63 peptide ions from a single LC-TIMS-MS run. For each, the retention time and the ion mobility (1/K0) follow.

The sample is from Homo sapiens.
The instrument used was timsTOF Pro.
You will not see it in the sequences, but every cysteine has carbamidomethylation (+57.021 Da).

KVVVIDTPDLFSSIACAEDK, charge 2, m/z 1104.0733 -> 1/K0 1.267, RT 80.4 min
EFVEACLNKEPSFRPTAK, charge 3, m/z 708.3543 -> 1/K0 0.934, RT 46.9 min
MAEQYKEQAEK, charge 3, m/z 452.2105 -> 1/K0 0.778, RT 16.3 min
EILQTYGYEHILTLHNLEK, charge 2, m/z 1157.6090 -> 1/K0 1.345, RT 68.9 min
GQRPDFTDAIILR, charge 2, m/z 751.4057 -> 1/K0 1.067, RT 58.9 min
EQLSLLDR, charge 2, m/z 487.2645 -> 1/K0 0.845, RT 46.2 min
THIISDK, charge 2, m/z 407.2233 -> 1/K0 0.757, RT 1.3 min
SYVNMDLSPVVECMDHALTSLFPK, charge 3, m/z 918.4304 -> 1/K0 1.023, RT 108.9 min
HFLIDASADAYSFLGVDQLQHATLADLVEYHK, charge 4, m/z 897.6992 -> 1/K0 1.131, RT 99.5 min
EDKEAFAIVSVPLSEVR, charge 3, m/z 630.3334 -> 1/K0 0.900, RT 72.0 min
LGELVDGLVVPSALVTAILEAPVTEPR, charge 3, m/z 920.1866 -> 1/K0 1.109, RT 114.2 min
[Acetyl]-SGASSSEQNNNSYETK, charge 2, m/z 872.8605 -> 1/K0 1.122, RT 22.6 min
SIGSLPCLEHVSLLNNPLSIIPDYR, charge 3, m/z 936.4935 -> 1/K0 1.031, RT 101.3 min
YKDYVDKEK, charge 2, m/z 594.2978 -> 1/K0 0.914, RT 10.0 min
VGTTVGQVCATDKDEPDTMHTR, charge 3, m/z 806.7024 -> 1/K0 0.988, RT 33.0 min
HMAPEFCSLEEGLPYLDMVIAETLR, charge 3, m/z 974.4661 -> 1/K0 1.064, RT 109.4 min
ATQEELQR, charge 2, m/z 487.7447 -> 1/K0 0.822, RT 14.4 min
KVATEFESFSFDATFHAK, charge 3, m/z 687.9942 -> 1/K0 0.976, RT 62.2 min
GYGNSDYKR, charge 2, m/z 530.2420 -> 1/K0 0.871, RT 4.6 min
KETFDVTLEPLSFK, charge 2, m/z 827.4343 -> 1/K0 1.075, RT 71.4 min
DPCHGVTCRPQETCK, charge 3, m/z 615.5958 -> 1/K0 0.864, RT 18.2 min
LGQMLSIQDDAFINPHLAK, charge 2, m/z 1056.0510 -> 1/K0 1.264, RT 73.7 min
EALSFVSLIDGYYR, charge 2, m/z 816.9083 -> 1/K0 1.084, RT 96.2 min
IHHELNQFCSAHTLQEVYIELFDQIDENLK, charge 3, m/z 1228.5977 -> 1/K0 1.177, RT 102.1 min
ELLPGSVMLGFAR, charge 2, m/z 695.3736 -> 1/K0 0.997, RT 84.4 min
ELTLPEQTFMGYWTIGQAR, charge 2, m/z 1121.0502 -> 1/K0 1.243, RT 97.8 min
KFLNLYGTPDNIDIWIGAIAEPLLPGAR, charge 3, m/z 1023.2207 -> 1/K0 1.054, RT 108.0 min
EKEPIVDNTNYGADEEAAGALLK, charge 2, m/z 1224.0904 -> 1/K0 1.309, RT 61.3 min
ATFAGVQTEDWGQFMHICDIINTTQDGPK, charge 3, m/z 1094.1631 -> 1/K0 1.120, RT 95.3 min
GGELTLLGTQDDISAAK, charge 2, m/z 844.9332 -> 1/K0 1.097, RT 62.6 min
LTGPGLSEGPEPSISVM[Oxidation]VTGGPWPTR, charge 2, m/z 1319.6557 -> 1/K0 1.326, RT 78.8 min
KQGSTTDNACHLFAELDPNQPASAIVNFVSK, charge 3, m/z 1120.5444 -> 1/K0 1.127, RT 86.4 min
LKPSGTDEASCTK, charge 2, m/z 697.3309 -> 1/K0 0.965, RT 14.6 min
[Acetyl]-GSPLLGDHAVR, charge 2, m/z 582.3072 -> 1/K0 0.912, RT 51.0 min
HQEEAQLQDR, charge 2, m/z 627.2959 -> 1/K0 0.907, RT 12.7 min
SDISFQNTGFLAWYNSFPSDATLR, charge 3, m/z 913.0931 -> 1/K0 0.994, RT 102.1 min
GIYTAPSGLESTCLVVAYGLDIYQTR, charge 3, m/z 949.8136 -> 1/K0 1.154, RT 99.8 min
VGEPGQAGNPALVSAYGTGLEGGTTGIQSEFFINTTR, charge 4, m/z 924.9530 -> 1/K0 1.167, RT 90.0 min
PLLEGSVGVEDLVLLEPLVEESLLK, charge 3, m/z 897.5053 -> 1/K0 1.132, RT 113.5 min
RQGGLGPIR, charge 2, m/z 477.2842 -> 1/K0 0.828, RT 19.5 min
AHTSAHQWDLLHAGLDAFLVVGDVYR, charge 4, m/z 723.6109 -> 1/K0 0.955, RT 97.5 min
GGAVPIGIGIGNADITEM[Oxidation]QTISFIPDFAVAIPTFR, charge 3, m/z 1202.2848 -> 1/K0 1.159, RT 110.4 min
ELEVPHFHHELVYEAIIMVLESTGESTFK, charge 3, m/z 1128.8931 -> 1/K0 1.139, RT 106.3 min
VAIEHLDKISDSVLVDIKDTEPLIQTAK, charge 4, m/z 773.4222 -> 1/K0 1.027, RT 83.5 min
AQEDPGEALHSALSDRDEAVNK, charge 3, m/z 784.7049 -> 1/K0 0.966, RT 45.7 min
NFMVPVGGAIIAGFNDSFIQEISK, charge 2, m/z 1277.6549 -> 1/K0 1.344, RT 107.7 min
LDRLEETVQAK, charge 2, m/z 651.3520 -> 1/K0 0.985, RT 29.9 min
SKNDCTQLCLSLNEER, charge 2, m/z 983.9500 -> 1/K0 1.146, RT 43.9 min
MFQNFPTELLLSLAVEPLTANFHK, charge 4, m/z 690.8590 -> 1/K0 0.937, RT 111.1 min
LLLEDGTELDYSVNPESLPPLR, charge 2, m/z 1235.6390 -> 1/K0 1.307, RT 90.7 min
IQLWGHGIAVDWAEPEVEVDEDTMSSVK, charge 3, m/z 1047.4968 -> 1/K0 1.102, RT 90.4 min
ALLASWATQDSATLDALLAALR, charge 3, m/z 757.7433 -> 1/K0 1.032, RT 110.9 min
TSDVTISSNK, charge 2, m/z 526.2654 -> 1/K0 0.846, RT 17.6 min
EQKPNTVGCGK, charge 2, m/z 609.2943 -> 1/K0 0.909, RT 0.2 min
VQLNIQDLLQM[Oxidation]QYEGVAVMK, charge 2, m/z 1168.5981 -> 1/K0 1.271, RT 95.0 min
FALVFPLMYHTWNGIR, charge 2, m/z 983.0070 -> 1/K0 1.262, RT 96.0 min
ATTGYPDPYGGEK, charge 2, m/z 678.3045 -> 1/K0 0.956, RT 34.0 min
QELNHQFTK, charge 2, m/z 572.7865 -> 1/K0 0.889, RT 18.5 min
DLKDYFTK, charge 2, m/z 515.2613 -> 1/K0 0.876, RT 46.0 min
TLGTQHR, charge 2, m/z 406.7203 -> 1/K0 0.783, RT 22.0 min
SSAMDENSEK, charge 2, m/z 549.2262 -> 1/K0 0.852, RT 1.4 min
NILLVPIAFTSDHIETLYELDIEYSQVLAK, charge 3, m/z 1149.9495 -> 1/K0 1.159, RT 111.0 min
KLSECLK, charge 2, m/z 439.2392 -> 1/K0 0.807, RT 12.3 min